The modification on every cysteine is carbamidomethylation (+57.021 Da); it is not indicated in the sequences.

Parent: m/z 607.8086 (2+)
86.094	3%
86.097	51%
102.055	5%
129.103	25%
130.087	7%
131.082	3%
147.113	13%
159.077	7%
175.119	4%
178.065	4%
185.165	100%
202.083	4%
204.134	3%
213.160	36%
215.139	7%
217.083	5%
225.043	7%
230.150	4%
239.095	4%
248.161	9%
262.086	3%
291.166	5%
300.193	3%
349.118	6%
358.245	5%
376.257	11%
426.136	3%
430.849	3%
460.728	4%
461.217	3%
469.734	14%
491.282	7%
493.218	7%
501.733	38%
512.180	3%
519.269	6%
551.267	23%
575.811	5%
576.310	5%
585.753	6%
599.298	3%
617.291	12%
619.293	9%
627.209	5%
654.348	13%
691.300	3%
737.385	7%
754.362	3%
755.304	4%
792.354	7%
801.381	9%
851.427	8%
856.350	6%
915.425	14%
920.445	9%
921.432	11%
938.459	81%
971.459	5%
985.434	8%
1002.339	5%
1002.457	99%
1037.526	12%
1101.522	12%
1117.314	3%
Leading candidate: IVSNM[+15.9949]YDKTK (prob. 99%)
Precursor error: +1.1 ppm
Bond coverage: 9 of 9
Precursor neutral mass: 1213.603 Da
Fragment annotation:
86.094	3% unassigned
86.097	51% immonium L/I
102.055	5% unassigned
129.103	25% y1-H2O
130.087	7% y1-NH3
131.082	3% unassigned
147.113	13% y1
159.077	7% unassigned
175.119	4% unassigned
178.065	4% unassigned
185.165	100% a2
202.083	4% SN internal
204.134	3% unassigned
213.160	36% b2
215.139	7% unassigned
217.083	5% unassigned
225.043	7% unassigned
230.150	4% y2-H2O
239.095	4% unassigned
248.161	9% y2
262.086	3% NM[+15.9949] internal
291.166	5% unassigned
300.193	3% b3
349.118	6% SNM[+15.9949] internal
358.245	5% y3-H2O
376.257	11% y3
426.136	3% M[+15.9949]YD internal
430.849	3% unassigned
460.728	4% unassigned
461.217	3% unassigned
469.734	14% y8-CH4SO^2+
491.282	7% y4
493.218	7% y8-NH3^2+
501.733	38% y8^2+
512.180	3% SNM[+15.9949]Y internal
519.269	6% y9-CH4SO^2+
551.267	23% y9^2+
575.811	5% prec-CH4SO^2+
576.310	5% prec-CH4SO^2+ 13C
585.753	6% unassigned
599.298	3% prec-NH3^2+
617.291	12% unassigned
619.293	9% unassigned
627.209	5% unassigned
654.348	13% y5
691.300	3% unassigned
737.385	7% y6-CH4SO
754.362	3% unassigned
755.304	4% unassigned
792.354	7% unassigned
801.381	9% y6
851.427	8% y7-CH4SO
856.350	6% unassigned
915.425	14% y7
920.445	9% unassigned
921.432	11% unassigned
938.459	81% y8-CH4SO
971.459	5% unassigned
985.434	8% y8-NH3
1002.339	5% unassigned
1002.457	99% y8
1037.526	12% y9-CH4SO
1101.522	12% y9
1117.314	3% unassigned

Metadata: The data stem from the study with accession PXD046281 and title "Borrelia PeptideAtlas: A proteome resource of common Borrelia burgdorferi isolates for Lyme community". The sample was prepared from Borreliella burgdorferi. Experimental condition: run type: fraction series; strain: B31-5A4; extract: total proteome, high pH reversed-phase fractionation; fraction: fraction 4.